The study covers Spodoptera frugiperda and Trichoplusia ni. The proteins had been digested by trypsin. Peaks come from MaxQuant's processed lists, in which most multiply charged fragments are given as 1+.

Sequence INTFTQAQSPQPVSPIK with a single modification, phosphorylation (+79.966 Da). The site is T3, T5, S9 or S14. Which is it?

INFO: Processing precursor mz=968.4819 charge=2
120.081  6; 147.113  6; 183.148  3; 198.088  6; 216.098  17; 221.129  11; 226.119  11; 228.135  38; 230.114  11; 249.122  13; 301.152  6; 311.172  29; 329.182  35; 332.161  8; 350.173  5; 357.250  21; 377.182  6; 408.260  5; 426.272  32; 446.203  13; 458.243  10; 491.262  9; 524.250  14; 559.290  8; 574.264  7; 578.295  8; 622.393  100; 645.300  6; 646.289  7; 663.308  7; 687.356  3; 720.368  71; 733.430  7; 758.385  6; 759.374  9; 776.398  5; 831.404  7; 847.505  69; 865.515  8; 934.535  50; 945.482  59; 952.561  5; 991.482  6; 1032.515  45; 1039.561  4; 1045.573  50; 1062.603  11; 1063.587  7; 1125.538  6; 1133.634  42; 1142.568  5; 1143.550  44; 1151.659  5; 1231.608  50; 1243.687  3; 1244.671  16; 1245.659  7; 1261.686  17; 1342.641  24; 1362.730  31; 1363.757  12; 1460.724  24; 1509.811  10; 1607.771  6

Supporting ion data: y_4+ at 524.250, y_6+ at 720.368 and y_8+ at 945.482. Fit: S14, not S9. Supporting ion data: y_6+ at 720.368, y_8+ at 945.482 and y_11+ at 1231.608. Fit: S14, not T5. Checked against y_6+ at 720.368, y_8+ at 945.482 and y_11+ at 1231.608: S14 fits, no fit for T3. S14 is the modified position, so the peptide reads INTFTQAQSPQPVS[Phospho]PIK.

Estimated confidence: 99%
Peaks accounted for: imm. F = 120.081 | y_1+ = 147.113 | NT-H2O internal = 198.088 | NT internal = 216.098 | TF-CO internal = 221.129 | PQ internal = 226.119 | b_2+ = 228.135 | TQ internal = 230.114 | TF internal = 249.122 | TQA internal = 301.152 | b_3-H2O+ = 311.172 | b_3+ = 329.182 | TFT-H2O internal = 332.161 | TFT internal = 350.173 | y_3+ = 357.250 | FTQ internal = 377.182 | y_4-H3PO4+ = 426.272 | b_4-H2O+ = 458.243 | y_4+ = 524.250 | b_5-H2O+ = 559.290 | PVS[Phospho]PI internal = 574.264 | y_6-H3PO4+ = 622.393 | y_6+ = 720.368 | b_7-H2O+ = 758.385 | b_7-NH3+ = 759.374 | b_7+ = 776.398 | y_7-NH3+ = 831.404 | y_8-H3PO4+ = 847.505 | y_9-H3PO4+ = 934.535 | y_8+ = 945.482 | b_9+ = 991.482 | y_9+ = 1032.515 | y_10-H3PO4+ = 1062.603 | y_11-H3PO4+ = 1133.634 | y_10-H2O+ = 1142.568 | y_10-NH3+ = 1143.550 | y_11+ = 1231.608 | y_12-H3PO4+ = 1261.686 | y_12-NH3+ = 1342.641 | y_13-H3PO4+ = 1362.730 | y_13+ = 1460.724 | y_14-H3PO4+ = 1509.811 | y_14+ = 1607.771